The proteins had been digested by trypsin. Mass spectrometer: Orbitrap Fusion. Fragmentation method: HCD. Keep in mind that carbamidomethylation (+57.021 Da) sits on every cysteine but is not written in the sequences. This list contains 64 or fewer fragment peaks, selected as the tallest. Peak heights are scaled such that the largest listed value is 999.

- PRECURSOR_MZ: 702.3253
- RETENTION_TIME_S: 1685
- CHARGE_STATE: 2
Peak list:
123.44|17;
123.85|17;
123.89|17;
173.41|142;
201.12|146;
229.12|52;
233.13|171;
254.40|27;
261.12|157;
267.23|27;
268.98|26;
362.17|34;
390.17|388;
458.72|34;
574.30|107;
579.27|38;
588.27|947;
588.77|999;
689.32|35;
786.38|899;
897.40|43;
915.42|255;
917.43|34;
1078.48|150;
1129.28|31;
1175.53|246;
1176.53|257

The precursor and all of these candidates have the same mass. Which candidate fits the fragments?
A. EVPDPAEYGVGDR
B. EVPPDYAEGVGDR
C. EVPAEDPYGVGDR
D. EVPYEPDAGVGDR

Option D.

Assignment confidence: secure, 99%
Fragment ions:
- a2, 201.12
- b2, 229.12
- PY-CO internal, 233.13
- PY internal, 261.12
- PYE internal, 390.17
- y6, 574.30
- y11-H2O(2+), 579.27
- y11(2+), 588.27
- y11(2+) 13C, 588.77
- y7, 689.32
- y8, 786.38
- y9-H2O, 897.40
- y9, 915.42
- y10, 1078.48
- y11, 1175.53
- y11 13C, 1176.53